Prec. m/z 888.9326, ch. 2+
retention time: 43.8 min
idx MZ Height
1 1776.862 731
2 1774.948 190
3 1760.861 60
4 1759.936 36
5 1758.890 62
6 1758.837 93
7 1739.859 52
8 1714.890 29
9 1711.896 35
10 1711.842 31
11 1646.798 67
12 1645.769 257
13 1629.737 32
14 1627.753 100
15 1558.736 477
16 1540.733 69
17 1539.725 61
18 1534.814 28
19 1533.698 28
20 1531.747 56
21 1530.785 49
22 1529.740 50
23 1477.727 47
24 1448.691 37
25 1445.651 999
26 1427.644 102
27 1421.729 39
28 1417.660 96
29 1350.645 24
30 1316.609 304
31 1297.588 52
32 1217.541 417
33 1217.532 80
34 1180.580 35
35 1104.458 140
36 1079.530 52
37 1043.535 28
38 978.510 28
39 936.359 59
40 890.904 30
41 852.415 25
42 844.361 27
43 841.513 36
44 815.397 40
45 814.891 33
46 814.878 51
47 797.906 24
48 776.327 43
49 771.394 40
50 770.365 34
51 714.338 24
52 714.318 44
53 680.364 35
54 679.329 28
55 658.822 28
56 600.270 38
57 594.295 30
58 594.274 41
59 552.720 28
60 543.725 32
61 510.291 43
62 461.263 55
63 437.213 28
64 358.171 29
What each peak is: 461.263 = y_4; 841.513 = y_8; 1477.727 = y_13; 437.213 = b_4; 776.327 = b_7; 936.359 = b_8; 1104.458 = b_10; 1217.541 = b_11; 1316.609 = b_12; 1445.651 = b_13; 1558.736 = b_14; 1645.769 = b_15; 815.397 = y_15-H2O²⁺; 543.725 = b_10-H2O²⁺; 600.270 = b_11-H2O²⁺; 1427.644 = b_13-H2O; 714.318 = b_13-H2O²⁺; 1540.733 = b_14-H2O; 1627.753 = b_15-H2O; 1417.660 = a_13; 1776.862 = precursor; 510.291 = PALVE internal
Matches: {"EAVHSDHC(cam)PALVELSL": 0.50, "EAVHSDHC(cam)PALVELSI": 0.50}

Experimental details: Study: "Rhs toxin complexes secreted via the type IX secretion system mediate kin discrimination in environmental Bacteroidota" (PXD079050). organism=Chryseobacterium nematophagum. Sample conditions: material: culture supernatant (secreted proteins); time: overnight culture; extract: TCA precipitation. Digestion of the proteins employed trypsin. What were the spectra measured on? timsTOF HT.